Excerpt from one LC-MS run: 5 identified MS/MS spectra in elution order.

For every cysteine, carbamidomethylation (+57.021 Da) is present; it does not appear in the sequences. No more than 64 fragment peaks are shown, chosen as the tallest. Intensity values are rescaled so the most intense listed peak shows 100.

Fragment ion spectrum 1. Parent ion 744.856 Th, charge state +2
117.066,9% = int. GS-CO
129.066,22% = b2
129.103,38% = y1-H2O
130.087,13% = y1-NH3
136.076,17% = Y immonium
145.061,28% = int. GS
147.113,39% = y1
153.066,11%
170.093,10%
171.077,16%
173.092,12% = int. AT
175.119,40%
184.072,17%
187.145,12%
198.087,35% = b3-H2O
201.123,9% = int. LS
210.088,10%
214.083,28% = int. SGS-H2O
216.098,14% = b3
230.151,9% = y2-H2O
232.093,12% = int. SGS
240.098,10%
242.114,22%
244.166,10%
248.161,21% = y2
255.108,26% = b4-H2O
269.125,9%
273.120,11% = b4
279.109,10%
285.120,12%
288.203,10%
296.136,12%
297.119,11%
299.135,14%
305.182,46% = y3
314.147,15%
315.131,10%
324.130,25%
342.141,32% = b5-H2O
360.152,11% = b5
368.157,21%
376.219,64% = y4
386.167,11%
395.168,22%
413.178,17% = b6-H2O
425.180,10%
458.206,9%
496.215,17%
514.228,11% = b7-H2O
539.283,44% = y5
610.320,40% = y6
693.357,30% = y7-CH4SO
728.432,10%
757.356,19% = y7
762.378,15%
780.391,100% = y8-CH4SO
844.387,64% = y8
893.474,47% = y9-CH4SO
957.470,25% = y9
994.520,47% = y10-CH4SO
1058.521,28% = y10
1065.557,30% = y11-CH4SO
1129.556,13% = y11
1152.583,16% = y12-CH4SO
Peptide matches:
- AGSGSATLSM[Oxidation]AYAGTK	99%

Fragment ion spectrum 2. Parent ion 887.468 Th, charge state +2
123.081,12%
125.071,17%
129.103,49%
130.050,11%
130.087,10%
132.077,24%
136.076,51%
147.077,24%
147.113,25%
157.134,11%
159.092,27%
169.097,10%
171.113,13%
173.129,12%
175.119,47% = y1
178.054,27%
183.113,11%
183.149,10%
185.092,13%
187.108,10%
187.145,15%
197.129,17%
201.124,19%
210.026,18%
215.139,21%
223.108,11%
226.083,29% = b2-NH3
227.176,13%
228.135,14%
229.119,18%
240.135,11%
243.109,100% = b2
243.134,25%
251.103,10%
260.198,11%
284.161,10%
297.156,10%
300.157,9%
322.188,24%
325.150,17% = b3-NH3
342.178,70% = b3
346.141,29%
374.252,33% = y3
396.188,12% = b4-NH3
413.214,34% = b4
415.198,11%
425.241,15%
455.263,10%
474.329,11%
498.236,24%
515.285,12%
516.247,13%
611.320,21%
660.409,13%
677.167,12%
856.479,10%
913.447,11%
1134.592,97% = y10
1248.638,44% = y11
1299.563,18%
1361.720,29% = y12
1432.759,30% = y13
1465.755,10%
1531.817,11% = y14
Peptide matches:
- NQVALNPSNTVFDAKR	90%

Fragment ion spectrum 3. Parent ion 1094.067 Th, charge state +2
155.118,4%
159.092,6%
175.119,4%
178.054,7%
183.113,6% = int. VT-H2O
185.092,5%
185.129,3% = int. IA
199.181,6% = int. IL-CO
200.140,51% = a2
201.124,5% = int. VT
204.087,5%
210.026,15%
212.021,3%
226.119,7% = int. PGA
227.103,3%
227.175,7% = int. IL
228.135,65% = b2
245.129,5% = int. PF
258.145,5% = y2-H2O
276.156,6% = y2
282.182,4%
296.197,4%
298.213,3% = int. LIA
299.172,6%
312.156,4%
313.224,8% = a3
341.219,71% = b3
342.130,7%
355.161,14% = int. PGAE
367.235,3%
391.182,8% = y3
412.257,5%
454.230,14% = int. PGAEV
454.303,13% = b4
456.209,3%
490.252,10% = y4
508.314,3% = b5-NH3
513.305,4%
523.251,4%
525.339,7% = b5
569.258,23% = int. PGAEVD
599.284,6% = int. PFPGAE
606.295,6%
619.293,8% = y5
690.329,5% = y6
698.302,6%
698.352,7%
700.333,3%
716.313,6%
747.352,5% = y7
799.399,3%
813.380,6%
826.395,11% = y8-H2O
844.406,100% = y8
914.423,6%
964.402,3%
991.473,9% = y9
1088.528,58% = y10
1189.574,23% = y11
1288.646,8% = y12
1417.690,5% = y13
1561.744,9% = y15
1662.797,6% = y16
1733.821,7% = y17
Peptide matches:
- NILIATGSEVTPFPGAEVDEK	99%

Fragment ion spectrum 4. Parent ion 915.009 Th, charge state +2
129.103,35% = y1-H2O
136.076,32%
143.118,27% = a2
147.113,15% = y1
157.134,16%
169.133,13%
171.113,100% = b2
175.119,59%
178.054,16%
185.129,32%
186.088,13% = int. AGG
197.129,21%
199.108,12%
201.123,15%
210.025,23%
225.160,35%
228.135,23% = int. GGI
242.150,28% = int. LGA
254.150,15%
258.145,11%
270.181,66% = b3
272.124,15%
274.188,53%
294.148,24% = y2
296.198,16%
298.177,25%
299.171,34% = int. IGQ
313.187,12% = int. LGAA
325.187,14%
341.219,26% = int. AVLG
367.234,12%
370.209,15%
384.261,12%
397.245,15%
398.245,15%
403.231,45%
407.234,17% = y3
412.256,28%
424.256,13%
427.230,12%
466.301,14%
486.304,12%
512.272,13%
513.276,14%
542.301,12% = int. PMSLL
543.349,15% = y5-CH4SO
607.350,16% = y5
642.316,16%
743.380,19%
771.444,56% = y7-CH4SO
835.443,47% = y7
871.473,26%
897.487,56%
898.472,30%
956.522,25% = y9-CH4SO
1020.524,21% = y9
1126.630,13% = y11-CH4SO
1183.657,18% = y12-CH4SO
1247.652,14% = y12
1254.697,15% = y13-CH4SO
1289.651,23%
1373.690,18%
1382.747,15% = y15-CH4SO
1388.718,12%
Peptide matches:
- VAVLGAAGGIGQPMSLLM[Oxidation]K	99%

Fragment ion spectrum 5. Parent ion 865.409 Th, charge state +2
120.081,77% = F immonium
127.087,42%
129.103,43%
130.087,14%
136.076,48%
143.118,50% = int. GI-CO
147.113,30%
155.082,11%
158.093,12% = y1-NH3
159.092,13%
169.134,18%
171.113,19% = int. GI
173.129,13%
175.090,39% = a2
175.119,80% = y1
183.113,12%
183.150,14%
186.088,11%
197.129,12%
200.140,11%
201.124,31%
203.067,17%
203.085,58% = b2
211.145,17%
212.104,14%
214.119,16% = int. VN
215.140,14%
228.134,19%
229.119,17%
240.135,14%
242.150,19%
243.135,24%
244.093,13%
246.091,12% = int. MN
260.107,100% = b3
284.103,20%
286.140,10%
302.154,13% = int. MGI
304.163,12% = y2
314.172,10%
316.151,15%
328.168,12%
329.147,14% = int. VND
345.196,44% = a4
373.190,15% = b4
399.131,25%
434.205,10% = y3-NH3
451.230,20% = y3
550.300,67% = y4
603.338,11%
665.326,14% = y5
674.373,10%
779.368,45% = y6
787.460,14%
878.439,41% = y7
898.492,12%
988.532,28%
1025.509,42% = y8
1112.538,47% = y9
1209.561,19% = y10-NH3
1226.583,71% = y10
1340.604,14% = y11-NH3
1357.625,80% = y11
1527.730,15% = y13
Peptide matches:
- AMGIMNSFVNDVFER	99%

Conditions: The proteins underwent trypsin digestion. The spectra come from Q Exactive, and fragmentation was by HCD.